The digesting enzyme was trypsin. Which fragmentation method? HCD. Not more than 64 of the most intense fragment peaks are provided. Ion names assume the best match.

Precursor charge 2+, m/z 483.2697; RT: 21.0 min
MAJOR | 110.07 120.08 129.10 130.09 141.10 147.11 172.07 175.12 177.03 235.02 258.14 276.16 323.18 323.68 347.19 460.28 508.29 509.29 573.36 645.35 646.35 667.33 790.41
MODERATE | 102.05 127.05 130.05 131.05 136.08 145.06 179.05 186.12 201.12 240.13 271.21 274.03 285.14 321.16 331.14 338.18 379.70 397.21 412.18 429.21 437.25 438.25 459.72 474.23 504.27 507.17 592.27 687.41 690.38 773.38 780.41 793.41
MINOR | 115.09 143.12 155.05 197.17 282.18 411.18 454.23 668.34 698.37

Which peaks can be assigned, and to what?
y1 +K 147.11, y2 +E 276.16, y4 +VE 504.27, y5 +Y 667.33, y6 +L 780.41, b2 +KG 186.12, b6 690.38, y1-18 129.10, y1-17 130.09, y2-18 258.14, b3-17 282.18, a3 271.21, E immonium 102.05, Y immonium 136.08

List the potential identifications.
KGLYVEEK
Est. probability: 98%

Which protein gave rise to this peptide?
Elongation factor-like GTPase 1 (EFL1, Q7Z2Z2), residues 1098 to 1105.

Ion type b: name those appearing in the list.
b2 and b6.